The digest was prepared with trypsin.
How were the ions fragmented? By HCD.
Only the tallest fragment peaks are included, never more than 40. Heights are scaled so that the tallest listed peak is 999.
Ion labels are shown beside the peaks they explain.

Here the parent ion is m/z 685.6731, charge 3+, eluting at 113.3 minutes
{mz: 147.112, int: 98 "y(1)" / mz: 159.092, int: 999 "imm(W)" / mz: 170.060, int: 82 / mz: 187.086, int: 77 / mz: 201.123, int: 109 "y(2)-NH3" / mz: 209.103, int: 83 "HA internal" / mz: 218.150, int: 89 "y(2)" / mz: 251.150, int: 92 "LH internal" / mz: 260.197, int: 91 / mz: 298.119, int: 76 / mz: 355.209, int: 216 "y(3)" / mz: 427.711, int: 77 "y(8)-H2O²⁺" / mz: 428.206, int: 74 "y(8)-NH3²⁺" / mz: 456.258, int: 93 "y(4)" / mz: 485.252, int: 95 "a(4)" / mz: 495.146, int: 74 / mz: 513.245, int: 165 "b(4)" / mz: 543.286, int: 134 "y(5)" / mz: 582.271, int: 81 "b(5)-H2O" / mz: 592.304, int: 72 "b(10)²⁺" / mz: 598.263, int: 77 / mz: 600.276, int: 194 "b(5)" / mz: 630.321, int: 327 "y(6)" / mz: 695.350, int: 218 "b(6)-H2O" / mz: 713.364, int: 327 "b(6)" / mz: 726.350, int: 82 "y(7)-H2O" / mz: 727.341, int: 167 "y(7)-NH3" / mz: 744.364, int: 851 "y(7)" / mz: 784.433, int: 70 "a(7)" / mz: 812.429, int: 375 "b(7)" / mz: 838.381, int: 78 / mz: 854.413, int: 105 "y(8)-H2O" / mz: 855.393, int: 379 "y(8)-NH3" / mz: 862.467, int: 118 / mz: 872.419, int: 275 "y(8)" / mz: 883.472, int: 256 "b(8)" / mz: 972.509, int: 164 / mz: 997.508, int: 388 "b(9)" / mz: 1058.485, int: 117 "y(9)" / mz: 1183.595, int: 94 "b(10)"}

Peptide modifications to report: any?
No reportable modification.

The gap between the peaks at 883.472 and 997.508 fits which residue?
Taking the difference yields 114.036, in agreement with asparagine (N), residue mass 114.043.

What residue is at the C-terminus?
Residue: lysine (K).

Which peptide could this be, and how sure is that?
  FDLHSLVANWQNSSTHAK - secure, 99%

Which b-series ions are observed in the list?
b4, b5, b6, b7, b8, b9 and b10.

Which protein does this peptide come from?
Serine protein kinase (B9G79_17180, A0A1Z3NCL3, Bdellovibrio bacteriovorus), residues 5 to 22.

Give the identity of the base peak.
It is imm(W) at m/z 159.092: the immonium ion of tryptophan.